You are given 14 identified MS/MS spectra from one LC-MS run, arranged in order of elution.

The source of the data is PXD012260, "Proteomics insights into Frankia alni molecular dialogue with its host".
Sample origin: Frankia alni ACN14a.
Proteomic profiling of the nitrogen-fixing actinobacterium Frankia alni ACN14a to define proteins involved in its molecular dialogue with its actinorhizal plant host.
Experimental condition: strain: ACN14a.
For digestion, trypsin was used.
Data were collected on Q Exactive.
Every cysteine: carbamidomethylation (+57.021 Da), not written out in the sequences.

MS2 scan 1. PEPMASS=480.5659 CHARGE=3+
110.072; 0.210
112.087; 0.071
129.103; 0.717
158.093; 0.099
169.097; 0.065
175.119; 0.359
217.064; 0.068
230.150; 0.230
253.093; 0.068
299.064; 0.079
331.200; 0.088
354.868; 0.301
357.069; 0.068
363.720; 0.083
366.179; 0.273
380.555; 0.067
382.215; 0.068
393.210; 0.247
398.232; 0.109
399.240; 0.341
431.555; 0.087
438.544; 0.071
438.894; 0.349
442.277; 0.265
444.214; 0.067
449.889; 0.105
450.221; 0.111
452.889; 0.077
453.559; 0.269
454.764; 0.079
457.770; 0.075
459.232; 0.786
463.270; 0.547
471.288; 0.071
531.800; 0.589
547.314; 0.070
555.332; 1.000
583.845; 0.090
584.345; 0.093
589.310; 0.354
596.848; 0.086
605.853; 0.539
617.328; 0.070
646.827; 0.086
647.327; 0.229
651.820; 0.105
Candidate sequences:
1) M(+15.99)DDHQAAGRPAVR	99%
Fragment ions: y(1) = 175.119, y(4) = 442.277, y(7)++ = 363.720, y(8)++ = 399.240, y(9)++ = 463.270, y(10)++ = 531.800, y(10)+++ = 354.868, y(11)++ = 589.310, y(11)+++ = 393.210, y(12)++ = 646.827, y(12)+++ = 431.555, y(1)-NH3 = 158.093, p-CH4SO+++ = 459.232, H immonium = 110.072, R-NH3 immonium = 112.087

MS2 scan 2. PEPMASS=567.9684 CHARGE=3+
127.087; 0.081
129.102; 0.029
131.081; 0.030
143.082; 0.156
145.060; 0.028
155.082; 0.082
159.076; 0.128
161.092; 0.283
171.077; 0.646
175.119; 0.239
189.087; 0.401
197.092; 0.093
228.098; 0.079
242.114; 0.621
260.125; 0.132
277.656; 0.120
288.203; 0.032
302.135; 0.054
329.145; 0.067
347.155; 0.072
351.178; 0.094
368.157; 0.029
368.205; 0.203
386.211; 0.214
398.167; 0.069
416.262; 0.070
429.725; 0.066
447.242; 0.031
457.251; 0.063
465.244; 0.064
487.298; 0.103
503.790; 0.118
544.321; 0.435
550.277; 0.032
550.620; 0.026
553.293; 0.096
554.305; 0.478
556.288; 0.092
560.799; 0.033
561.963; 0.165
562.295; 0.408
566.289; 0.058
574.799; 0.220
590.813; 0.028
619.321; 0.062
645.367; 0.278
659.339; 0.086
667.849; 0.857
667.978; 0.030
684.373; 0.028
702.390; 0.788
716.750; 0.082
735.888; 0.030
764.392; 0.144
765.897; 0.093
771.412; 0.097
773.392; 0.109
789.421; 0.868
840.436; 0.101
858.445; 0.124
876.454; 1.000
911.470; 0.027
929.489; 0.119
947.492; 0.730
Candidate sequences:
1) GPGRPGPGTGSARPPGAGR	90%
Fragment ions: y(1) = 175.119, y(5) = 457.251, y(6) = 554.305, y(6)++ = 277.656, y(13)++ = 590.813, y(15)++ = 667.849, b(2) = 155.082, b(4) = 368.205, b(13)++ = 574.799, b(17)++ = 735.888, b(18)++ = 764.392, y(15)-NH3++ = 659.339, y(17)-NH3++ = 765.897, b(4)-NH3 = 351.178, b(5)-H2O = 447.242, b(13)-NH3++ = 566.289, a(2) = 127.087, p-H2O+++ = 561.963, p-NH3+++ = 562.295
Further peaks fit a co-eluting peptide: STASSGTGAQIR, 2+, precursor 568.29. Ions: b(2) = 189.087, b(3) = 260.125, y(2) = 288.203, b(4) = 347.155, y(3) = 416.262, y(4) = 487.298, y(5) = 544.321, y(6) = 645.367, y(7) = 702.390, y(8) = 789.421, y(9) = 876.454, y(10) = 947.492

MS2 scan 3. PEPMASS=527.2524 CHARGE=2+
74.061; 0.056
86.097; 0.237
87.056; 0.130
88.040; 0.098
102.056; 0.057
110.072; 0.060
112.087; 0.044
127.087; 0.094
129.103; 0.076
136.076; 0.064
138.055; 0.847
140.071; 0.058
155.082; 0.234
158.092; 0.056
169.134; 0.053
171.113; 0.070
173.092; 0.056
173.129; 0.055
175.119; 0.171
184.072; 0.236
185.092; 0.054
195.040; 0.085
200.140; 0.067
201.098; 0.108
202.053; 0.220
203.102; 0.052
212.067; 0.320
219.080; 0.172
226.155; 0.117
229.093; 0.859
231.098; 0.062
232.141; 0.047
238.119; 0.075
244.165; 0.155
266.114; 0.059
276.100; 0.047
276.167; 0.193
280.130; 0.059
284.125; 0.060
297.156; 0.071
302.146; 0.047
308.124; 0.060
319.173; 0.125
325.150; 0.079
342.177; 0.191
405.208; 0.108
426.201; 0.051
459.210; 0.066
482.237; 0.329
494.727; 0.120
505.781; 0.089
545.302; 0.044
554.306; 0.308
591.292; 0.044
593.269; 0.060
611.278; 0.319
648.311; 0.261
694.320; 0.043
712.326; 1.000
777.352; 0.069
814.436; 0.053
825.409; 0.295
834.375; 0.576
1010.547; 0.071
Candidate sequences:
1) NNITEYSGR	99%
Fragment ions: y(1) = 175.119, y(2) = 232.141, y(3) = 319.173, y(4) = 482.237, y(5) = 611.278, y(6) = 712.326, y(7) = 825.409, b(2) = 229.093, b(3) = 342.177, y(1)-NH3 = 158.092, y(3)-NH3 = 302.146, y(5)-H2O = 593.269, y(6)-H2O = 694.320, b(2)-NH3 = 212.067, b(3)-NH3 = 325.150, b(4)-NH3 = 426.201, a(1) = 87.056, a(2) = 201.098, int. TE-CO = 203.102, int. TE = 231.098, int. YSG = 308.124, T immonium = 74.061, L/I immonium = 86.097, E immonium = 102.056, R-NH3 immonium = 112.087, Y immonium = 136.076
Further peaks fit a co-eluting peptide: AM(+15.99)GEGWETR, 2+, precursor 526.73. Ions: b(2) = 219.080, b(3) = 276.100, y(2) = 276.167, y(3) = 405.208, y(4) = 591.292, y(5) = 648.311, y(6) = 777.352, y(7) = 834.375

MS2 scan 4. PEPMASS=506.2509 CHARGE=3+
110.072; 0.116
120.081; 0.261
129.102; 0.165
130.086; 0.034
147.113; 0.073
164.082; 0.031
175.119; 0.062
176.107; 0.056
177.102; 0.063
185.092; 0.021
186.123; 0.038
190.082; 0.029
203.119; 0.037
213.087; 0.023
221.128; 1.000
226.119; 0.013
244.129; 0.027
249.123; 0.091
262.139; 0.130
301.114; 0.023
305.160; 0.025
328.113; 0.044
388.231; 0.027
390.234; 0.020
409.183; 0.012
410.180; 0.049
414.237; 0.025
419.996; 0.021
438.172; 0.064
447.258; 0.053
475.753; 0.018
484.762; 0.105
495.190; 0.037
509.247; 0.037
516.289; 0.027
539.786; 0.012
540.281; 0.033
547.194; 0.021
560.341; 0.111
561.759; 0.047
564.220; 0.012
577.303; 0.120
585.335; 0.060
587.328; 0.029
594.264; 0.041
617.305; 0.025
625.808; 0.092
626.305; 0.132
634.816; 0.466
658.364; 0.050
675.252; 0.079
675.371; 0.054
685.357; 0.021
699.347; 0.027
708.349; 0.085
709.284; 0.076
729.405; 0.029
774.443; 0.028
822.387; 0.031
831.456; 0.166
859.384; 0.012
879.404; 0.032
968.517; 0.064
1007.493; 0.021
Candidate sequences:
1) RCDDQLAAAQAAAR	90%
Fragment ions: y(1) = 175.119, y(4) = 388.231, y(5) = 516.289, y(6) = 587.328, y(7) = 658.364, y(8) = 729.405, b(4) = 547.194, b(5) = 675.252

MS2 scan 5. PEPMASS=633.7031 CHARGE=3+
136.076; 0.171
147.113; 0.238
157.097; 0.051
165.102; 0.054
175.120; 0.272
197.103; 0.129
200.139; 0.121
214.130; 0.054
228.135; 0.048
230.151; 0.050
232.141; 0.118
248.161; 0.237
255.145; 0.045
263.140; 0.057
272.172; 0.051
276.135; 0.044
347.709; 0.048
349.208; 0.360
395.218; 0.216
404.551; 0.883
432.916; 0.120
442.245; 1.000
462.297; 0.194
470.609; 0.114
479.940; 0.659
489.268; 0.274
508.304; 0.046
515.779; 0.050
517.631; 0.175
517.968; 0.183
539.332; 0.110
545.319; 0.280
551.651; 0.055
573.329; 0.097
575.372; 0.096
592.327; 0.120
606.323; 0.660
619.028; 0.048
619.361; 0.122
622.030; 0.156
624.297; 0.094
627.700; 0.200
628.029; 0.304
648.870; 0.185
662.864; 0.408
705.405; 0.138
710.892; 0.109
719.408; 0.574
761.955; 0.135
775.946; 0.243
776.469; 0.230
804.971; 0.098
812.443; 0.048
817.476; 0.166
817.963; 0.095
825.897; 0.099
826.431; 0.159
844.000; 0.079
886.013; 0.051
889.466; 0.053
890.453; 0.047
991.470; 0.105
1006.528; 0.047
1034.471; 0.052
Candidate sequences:
1) GRPRPSAPGTPHLLITTK	90%
Fragment ions: y(1) = 147.113, y(2) = 248.161, y(3) = 349.208, y(4) = 462.297, y(5) = 575.372, b(2) = 214.130, b(10)++ = 489.268, b(12)++ = 606.323, b(13)++ = 662.864, b(14)++ = 719.408, b(15)++ = 775.946, y(2)-H2O = 230.151, b(2)-NH3 = 197.103, b(14)-NH3++ = 710.892, b(16)-H2O++ = 817.476, b(16)-NH3++ = 817.963, p-H2O+++ = 627.700, p-NH3+++ = 628.029

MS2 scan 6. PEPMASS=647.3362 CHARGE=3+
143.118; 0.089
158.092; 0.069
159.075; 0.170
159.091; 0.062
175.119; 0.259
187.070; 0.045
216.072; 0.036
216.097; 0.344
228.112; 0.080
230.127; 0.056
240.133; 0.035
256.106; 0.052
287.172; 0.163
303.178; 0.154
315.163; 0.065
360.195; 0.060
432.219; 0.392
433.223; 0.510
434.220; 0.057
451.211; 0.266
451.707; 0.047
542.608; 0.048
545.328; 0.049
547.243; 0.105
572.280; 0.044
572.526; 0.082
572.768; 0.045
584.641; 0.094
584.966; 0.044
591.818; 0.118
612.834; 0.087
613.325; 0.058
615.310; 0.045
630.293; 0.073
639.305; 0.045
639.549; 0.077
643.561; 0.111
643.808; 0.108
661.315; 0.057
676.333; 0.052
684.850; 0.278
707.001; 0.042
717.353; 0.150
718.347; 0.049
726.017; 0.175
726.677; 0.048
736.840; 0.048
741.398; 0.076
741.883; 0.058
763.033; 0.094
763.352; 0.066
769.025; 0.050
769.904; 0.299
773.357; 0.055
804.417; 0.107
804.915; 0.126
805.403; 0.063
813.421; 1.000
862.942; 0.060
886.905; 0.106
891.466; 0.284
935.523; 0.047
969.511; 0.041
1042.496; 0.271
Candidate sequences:
1) SAGVSGLGEGRGHTESIIGR	90%
Fragment ions: y(1) = 175.119, y(9) = 969.511, y(11)++ = 591.818, y(13)++ = 684.850, y(14)++ = 741.398, y(15)++ = 769.904, y(16)++ = 813.421, y(18)++ = 891.466, b(2) = 159.075, b(3) = 216.097, b(4) = 315.163, y(1)-NH3 = 158.092, y(13)-NH3++ = 676.333, y(16)-H2O++ = 804.417, y(16)-NH3++ = 804.915, a(4) = 287.172, int. GE = 187.070

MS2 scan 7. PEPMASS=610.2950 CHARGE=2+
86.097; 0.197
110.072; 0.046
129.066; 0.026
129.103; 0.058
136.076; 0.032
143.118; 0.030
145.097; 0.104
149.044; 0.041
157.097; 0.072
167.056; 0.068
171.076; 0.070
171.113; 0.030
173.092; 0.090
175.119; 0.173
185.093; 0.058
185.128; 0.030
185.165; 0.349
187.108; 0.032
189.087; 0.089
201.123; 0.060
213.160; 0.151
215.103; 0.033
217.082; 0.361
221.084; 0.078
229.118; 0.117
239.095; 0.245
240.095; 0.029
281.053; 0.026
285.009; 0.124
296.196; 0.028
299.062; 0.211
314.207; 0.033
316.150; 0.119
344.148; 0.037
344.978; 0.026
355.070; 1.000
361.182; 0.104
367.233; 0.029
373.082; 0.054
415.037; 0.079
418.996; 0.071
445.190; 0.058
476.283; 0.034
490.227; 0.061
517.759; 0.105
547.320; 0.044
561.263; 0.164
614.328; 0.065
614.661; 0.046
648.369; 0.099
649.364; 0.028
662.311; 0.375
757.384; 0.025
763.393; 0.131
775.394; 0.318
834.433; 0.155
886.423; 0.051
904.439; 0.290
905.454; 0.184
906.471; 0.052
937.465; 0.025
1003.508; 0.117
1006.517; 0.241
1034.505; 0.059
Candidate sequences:
1) TDVELTAEGER	99%
Fragment ions: y(1) = 175.119, y(3) = 361.182, y(4) = 490.227, y(5) = 561.263, y(6) = 662.311, y(7) = 775.394, y(8) = 904.439, y(9) = 1003.508, b(2) = 217.082, b(3) = 316.150, b(4) = 445.190, y(7)-H2O = 757.384, y(8)-H2O = 886.423, a(2) = 189.087, int. DVE = 344.148, L/I immonium = 86.097
Further peaks fit a co-eluting peptide: LVTAADTATVTR, 2+, precursor 609.84. Ions: b(2) = 213.160, b(3) = 314.207, y(4) = 476.283, y(5) = 547.320, y(6) = 648.369, y(7) = 763.393, y(8) = 834.433, y(10) = 1006.517

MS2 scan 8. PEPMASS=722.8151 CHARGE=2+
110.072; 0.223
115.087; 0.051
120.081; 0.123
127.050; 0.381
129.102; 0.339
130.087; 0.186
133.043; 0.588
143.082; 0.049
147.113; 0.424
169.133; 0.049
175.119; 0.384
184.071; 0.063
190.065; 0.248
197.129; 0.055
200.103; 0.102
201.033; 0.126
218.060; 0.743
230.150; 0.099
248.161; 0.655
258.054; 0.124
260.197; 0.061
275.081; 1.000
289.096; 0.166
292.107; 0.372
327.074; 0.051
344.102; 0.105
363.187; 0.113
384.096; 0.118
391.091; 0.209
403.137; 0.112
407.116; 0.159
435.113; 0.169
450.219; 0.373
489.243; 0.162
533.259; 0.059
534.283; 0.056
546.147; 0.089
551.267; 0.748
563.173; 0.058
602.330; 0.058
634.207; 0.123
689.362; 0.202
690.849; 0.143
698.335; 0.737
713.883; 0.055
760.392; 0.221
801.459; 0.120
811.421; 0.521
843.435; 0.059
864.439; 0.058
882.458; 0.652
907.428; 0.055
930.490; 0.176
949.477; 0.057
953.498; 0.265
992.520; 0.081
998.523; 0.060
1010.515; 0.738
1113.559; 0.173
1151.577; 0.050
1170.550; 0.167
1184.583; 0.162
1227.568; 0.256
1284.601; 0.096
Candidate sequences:
1) CGGCGAALFTSDTK	99%
Fragment ions: y(1) = 147.113, y(2) = 248.161, y(3) = 363.187, y(4) = 450.219, y(5) = 551.267, y(6) = 698.335, y(7) = 811.421, y(8) = 882.458, y(9) = 953.498, y(10) = 1010.515, y(11) = 1170.550, y(12) = 1227.568, y(13) = 1284.601, b(2) = 218.060, b(3) = 275.081, b(4) = 435.113, b(6) = 563.173, b(7) = 634.207, y(1)-H2O = 129.102, y(1)-NH3 = 130.087, y(2)-H2O = 230.150, y(5)-H2O = 533.259, y(8)-H2O = 864.439, a(1) = 133.043, a(2) = 190.065, a(4) = 407.116, int. AA-CO = 115.087, int. AA = 143.082, int. GAA = 200.103, int. CGA = 289.096, F immonium = 120.081

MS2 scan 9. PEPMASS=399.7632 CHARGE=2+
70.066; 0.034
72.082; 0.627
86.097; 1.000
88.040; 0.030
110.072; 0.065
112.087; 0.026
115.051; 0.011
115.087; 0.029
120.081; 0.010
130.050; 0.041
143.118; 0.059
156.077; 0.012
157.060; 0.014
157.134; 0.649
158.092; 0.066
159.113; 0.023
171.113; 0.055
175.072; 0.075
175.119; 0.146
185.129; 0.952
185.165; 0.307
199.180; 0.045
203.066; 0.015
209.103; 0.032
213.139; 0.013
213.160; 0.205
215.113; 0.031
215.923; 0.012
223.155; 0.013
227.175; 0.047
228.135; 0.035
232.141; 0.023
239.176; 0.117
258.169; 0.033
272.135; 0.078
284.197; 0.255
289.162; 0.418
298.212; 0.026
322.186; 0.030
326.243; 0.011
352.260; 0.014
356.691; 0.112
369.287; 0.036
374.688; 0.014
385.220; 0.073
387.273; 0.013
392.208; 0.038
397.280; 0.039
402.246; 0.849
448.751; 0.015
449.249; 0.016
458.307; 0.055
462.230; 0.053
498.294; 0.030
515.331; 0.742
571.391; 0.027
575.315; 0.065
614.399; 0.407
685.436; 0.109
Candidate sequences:
1) LAVLLGGR	99%
Fragment ions: y(1) = 175.119, y(2) = 232.141, y(3) = 289.162, y(4) = 402.246, y(5) = 515.331, y(5)++ = 258.169, y(6) = 614.399, y(7) = 685.436, b(2) = 185.129, b(3) = 284.197, b(4) = 397.280, y(1)-NH3 = 158.092, y(2)-NH3 = 215.113, y(3)-NH3 = 272.135, y(4)-NH3 = 385.220, a(2) = 157.134, a(4) = 369.287, int. GG = 115.051, int. AV-CO = 143.118, int. AV = 171.113, int. VL-CO = 185.165, int. LL-CO = 199.180, int. VL = 213.160, int. LL = 227.175, int. LGG = 228.135, int. VLL = 326.243, V immonium = 72.082, L/I immonium = 86.097, R-NH3 immonium = 112.087

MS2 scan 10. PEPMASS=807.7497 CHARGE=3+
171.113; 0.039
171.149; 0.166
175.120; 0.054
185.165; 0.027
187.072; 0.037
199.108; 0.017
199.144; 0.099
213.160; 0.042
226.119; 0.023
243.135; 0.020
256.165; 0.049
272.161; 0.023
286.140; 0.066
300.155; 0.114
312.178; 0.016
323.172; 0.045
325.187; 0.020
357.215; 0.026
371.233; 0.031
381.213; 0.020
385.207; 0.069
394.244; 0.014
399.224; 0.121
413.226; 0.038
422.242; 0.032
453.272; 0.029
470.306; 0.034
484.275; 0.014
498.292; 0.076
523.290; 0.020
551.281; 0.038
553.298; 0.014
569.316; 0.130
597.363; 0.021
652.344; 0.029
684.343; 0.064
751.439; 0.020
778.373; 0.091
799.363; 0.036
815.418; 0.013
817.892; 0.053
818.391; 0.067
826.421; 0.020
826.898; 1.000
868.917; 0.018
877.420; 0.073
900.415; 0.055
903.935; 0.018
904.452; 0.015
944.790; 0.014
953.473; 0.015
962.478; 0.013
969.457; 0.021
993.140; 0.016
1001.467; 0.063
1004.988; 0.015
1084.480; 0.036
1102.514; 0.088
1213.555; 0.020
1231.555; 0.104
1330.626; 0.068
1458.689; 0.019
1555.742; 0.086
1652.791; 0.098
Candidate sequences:
1) VVGELVATPPQVETTTDDGVTHR	99%
Fragment ions: y(1) = 175.120, y(2) = 312.178, y(3) = 413.226, y(5) = 569.316, y(6) = 684.343, y(7) = 799.363, y(8) = 900.415, y(9) = 1001.467, y(10) = 1102.514, y(11) = 1231.555, y(12) = 1330.626, y(13) = 1458.689, y(14) = 1555.742, y(14)++ = 778.373, y(15) = 1652.791, y(15)++ = 826.898, y(16)++ = 877.420, y(18)++ = 962.478, b(2) = 199.144, b(3) = 256.165, b(4) = 385.207, b(5) = 498.292, b(6) = 597.363, y(11)-H2O = 1213.555, y(15)-H2O++ = 817.892, y(15)-NH3++ = 818.391, y(16)-NH3++ = 868.917, y(17)-H2O++ = 903.935, y(18)-H2O++ = 953.473, b(8)-H2O = 751.439, a(2) = 171.149, a(4) = 357.215, int. VA = 171.113, int. LV-CO = 185.165, int. GE = 187.072, int. TP = 199.108, int. LV = 213.160, int. PQ = 226.119, int. EL = 243.135, int. VAT = 272.161, int. VGE = 286.140, int. GEL = 300.155, int. PPQ = 323.172, int. PQV = 325.187, int. VGEL = 399.224, int. PPQV = 422.242, int. PPQVE = 551.281

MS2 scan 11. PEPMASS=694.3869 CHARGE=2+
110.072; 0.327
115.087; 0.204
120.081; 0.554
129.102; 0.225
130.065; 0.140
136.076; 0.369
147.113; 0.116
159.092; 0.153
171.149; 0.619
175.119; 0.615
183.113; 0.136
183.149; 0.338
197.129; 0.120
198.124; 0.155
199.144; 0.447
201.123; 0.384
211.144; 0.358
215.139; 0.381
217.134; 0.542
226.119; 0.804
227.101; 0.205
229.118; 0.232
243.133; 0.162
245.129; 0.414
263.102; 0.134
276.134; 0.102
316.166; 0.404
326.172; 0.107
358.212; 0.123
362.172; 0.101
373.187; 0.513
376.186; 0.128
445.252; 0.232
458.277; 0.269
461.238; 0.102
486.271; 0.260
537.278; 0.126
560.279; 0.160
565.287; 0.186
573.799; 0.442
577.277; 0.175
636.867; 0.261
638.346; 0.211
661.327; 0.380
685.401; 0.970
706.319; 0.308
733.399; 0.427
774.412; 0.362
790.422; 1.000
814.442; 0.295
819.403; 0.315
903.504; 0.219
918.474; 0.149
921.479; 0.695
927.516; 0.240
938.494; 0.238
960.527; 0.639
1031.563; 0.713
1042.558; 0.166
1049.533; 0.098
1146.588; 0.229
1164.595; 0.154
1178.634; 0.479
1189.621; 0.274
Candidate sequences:
1) VVFDLEPVGGTVR	90%
Fragment ions: y(1) = 175.119, y(7) = 685.401, y(8) = 814.442, y(10) = 1042.558, y(11) = 1189.621, b(2) = 199.144, b(4) = 461.238, y(3)-NH3 = 358.212, b(9)-H2O = 938.494, a(2) = 171.149, int. EPV = 326.172, int. VFD = 362.172, int. FDL = 376.186, F immonium = 120.081

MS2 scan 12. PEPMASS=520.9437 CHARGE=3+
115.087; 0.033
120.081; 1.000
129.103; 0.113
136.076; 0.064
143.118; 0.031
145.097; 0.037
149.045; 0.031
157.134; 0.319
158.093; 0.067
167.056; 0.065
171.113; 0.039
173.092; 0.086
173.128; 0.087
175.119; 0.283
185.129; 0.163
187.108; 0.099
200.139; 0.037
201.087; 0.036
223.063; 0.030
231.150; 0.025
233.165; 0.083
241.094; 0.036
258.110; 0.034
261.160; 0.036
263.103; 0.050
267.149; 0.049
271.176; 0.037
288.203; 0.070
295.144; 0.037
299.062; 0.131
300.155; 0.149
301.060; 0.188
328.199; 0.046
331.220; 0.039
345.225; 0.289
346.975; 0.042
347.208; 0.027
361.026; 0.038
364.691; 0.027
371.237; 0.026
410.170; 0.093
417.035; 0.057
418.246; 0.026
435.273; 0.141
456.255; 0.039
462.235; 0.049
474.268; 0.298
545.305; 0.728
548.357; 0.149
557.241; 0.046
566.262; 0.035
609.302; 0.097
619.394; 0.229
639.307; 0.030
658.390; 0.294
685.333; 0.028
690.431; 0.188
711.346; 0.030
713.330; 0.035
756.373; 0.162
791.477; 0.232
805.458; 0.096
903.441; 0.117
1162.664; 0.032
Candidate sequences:
1) AKFDFFFLAEGLR	99%
Fragment ions: y(1) = 175.119, y(2) = 288.203, y(3) = 345.225, y(4) = 474.268, y(5) = 545.305, y(6) = 658.390, y(7) = 805.458, b(2) = 200.139, b(3) = 347.208, b(4) = 462.235, b(5) = 609.302, b(6) = 756.373, b(7) = 903.441, y(1)-NH3 = 158.093, y(2)-NH3 = 271.176, y(3)-NH3 = 328.199, y(4)-H2O = 456.255, int. GL-CO = 143.118, int. LA-CO = 157.134, int. GL = 171.113, int. AE-CO = 173.092, int. LA = 185.129, int. AE = 201.087, int. FL-CO = 233.165, int. AEG = 258.110, int. FL = 261.160, int. FD = 263.103, int. FF-CO = 267.149, int. FF = 295.144, int. EGL = 300.155, int. FDF = 410.170, int. FDFF = 557.241, F immonium = 120.081

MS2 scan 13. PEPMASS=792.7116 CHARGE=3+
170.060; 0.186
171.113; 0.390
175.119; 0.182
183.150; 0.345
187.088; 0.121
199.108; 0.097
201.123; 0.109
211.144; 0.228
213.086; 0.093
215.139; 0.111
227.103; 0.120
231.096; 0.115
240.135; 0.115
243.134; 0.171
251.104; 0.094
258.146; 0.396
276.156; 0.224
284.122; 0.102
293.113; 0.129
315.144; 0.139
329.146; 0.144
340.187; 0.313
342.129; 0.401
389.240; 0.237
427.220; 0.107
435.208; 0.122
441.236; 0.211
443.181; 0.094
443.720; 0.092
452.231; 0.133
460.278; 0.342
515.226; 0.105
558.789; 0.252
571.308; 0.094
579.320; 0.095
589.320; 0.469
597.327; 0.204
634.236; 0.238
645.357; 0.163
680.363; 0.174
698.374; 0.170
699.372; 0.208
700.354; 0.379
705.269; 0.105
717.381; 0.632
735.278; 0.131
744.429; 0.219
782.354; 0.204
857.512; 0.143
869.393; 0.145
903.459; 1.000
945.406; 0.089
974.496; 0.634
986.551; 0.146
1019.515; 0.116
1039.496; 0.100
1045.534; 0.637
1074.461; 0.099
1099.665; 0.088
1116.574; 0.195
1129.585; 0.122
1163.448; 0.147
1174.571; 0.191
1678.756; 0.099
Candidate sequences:
1) GLSPIETPEDYEAAWQEALEK	99%
Fragment ions: y(2) = 276.156, y(3) = 389.240, y(4) = 460.278, y(5) = 589.320, y(6) = 717.381, y(7) = 903.459, y(7)++ = 452.231, y(8) = 974.496, y(9) = 1045.534, y(10) = 1174.571, y(14) = 1678.756, b(2) = 171.113, b(3) = 258.146, b(6) = 597.327, b(7) = 698.374, b(10) = 1039.496, y(5)-H2O = 571.308, y(6)-H2O = 699.372, y(6)-NH3 = 700.354, y(7)-NH3++ = 443.720, y(13)-H2O++ = 782.354, b(3)-H2O = 240.135, b(6)-H2O = 579.320, b(7)-H2O = 680.363, int. PI-CO = 183.150, int. TP = 199.108, int. LS = 201.123, int. PI = 211.144, int. ET-H2O = 213.086, int. IE-CO = 215.139, int. PE = 227.103, int. ET = 231.096, int. IE = 243.134, int. YE = 293.113, int. WQ = 315.144, int. QEA = 329.146, int. PIE = 340.187, int. PED = 342.129, int. SPIE = 427.220, int. PIET = 441.236, int. TPED = 443.181, int. AWQE = 515.226, int. PEDYE = 634.236

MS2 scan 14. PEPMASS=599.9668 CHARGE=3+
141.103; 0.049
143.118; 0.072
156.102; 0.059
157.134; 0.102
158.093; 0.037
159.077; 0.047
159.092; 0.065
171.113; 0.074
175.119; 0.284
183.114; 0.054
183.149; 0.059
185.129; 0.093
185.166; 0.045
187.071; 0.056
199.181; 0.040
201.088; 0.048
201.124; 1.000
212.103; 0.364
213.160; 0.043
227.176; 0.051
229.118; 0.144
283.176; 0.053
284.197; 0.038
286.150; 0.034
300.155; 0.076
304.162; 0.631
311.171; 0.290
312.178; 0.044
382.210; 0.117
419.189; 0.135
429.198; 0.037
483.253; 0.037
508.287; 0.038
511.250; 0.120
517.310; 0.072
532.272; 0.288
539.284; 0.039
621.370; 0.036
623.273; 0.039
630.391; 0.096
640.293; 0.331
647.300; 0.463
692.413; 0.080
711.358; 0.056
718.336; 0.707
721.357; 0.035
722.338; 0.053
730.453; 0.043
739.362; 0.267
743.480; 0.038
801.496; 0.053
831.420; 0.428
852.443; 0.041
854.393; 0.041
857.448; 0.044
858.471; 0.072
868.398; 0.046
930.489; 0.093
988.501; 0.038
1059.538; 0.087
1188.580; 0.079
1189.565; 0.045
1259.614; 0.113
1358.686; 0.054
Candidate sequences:
1) DIPNVAEEVLADLDER	99%
Fragment ions: y(1) = 175.119, y(2) = 304.162, y(3) = 419.189, y(4) = 532.272, y(5) = 647.300, y(6) = 718.336, y(7) = 831.420, y(8) = 930.489, y(9) = 1059.538, y(10) = 1188.580, y(11) = 1259.614, y(12) = 1358.686, b(2) = 229.118, b(5) = 539.284, b(7) = 739.362, b(8) = 868.398, y(1)-NH3 = 158.093, y(2)-H2O = 286.150, b(7)-H2O = 721.357, b(7)-NH3 = 722.338, a(2) = 201.124, int. LA-CO = 157.134, int. AD-CO = 159.077, int. LA = 185.129, int. VL-CO = 185.166, int. AD = 187.071, int. AE = 201.088, int. PN = 212.103, int. VL = 213.160, int. VLA = 284.197, int. PNV = 311.171, int. PNVA = 382.210, int. VAEE = 429.198, int. PNVAE = 511.250, int. PNVAEE = 640.293
Further peaks fit a co-eluting peptide: AVEATVEAVALLLSALAR, 3+, precursor 599.69. Ions: b(2) = 171.113, b(3) = 300.155, y(5) = 517.310, y(6) = 630.391, y(7) = 743.480